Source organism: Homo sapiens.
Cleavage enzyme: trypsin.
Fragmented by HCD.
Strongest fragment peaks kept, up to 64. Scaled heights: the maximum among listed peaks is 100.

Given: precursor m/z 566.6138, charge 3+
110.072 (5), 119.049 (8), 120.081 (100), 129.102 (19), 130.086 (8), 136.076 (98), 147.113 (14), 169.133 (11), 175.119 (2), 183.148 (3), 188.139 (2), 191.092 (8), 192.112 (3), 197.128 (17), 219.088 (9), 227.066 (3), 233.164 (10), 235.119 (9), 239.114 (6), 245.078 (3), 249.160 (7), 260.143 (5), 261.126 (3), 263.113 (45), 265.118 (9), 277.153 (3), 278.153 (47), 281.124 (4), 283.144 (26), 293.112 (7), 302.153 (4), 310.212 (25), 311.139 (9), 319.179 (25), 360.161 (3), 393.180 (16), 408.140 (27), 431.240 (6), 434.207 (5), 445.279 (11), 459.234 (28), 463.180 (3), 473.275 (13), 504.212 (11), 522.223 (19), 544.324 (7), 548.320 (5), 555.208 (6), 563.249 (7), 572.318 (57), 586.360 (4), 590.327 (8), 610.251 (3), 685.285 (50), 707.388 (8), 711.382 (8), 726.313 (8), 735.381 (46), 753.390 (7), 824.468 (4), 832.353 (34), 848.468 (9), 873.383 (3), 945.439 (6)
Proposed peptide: (ac)-THPVLYLFYEDMK, 99%
Modifications: acetylation on the N-terminus
Theoretical neutral mass: 1696.8171 Da
Mass error: +1.5 ppm
Share of listed intensity explained: 84%
Backbone bonds with an ion: 9 of 12
Annotation: 147.11 [y1], 278.15 [y2], 393.18 [y3], 522.22 [y4], 685.29 [y5], 832.35 [y6], 945.44 [y7], 281.12 [b2], 590.33 [b5], 753.39 [b6], 129.10 [y1-H2O], 130.09 [y1-NH3], 260.14 [y2-H2O], 261.13 [y2-NH3], 504.21 [y4-H2O], 263.11 [b2-H2O], 459.23 [b4-H2O], 572.32 [b5-H2O], 735.38 [b6-H2O], 848.47 [b7-H2O], 169.13 [internal-PV-CO], 197.13 [internal-PV], 227.07 [internal-ED-H2O], 235.12 [internal-HP], 245.08 [internal-ED], 249.16 [internal-LY-CO], 265.12 [internal-YE-CO], 277.15 [internal-LY], 283.14 [internal-FY-CO], 293.11 [internal-YE], 310.21 [internal-PVL], 311.14 [internal-FY], 408.14 [internal-YED], 473.28 [internal-PVLY], 555.21 [internal-FYED], 586.36 [internal-PVLYL], 110.07 [imm H], 120.08 [imm F], 136.08 [imm Y]